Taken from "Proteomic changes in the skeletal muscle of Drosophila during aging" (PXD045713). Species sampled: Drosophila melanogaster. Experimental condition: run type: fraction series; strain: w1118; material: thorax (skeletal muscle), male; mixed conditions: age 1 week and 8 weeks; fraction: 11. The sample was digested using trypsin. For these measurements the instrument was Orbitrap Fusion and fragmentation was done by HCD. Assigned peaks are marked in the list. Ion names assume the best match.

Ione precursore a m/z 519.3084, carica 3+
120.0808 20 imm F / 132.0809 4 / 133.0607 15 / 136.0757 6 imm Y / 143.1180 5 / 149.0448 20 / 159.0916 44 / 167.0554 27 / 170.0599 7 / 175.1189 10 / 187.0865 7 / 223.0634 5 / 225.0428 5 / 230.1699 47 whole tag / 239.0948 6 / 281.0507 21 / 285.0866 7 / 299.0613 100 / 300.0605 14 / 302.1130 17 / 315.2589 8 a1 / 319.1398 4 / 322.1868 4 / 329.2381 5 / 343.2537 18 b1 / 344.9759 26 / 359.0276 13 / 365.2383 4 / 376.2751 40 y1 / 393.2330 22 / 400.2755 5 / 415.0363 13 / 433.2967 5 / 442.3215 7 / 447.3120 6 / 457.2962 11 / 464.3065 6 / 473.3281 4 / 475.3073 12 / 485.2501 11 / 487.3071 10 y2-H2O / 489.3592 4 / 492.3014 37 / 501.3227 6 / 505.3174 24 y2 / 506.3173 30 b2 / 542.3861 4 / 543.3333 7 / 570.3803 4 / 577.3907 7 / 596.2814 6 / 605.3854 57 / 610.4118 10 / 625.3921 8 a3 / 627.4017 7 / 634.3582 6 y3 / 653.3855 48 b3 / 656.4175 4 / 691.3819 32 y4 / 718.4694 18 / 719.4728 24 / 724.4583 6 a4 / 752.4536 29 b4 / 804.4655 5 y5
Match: (tmt)-LYFVLGEEK(tmt)
Chance of being right: 99%
Explained intensity: 33%
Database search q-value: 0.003
Source protein: CLIP-associating protein (chb, Q9NBD7)
Protein's organism: Drosophila melanogaster
Precursor neutral mass: 1554.903 Da
Stretches of unproven order: none